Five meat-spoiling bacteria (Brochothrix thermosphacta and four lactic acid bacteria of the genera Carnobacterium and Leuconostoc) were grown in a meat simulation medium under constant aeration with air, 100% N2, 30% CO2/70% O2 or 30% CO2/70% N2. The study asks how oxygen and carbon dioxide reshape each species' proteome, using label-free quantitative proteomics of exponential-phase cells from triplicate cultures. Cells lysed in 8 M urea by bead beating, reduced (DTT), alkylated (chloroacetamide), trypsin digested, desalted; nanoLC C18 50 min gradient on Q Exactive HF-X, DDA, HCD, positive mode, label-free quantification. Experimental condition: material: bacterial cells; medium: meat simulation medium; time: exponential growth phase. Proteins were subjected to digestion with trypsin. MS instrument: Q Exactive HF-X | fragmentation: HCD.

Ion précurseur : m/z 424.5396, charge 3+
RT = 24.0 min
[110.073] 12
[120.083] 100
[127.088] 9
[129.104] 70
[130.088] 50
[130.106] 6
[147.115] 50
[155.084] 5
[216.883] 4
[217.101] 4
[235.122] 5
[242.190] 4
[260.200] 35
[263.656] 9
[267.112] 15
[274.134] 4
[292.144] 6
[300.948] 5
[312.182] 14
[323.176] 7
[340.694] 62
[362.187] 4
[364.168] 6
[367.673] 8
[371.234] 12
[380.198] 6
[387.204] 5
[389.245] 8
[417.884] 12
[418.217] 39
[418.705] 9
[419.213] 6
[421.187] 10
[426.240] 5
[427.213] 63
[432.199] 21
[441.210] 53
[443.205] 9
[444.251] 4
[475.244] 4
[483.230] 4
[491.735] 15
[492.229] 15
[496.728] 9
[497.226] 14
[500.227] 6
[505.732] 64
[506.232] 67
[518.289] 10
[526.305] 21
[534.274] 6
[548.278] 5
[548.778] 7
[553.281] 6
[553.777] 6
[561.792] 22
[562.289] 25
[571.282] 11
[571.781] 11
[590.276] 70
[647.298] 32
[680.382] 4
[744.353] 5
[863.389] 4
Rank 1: no peptide assigned
Precursor neutral mass: 1270.597 Da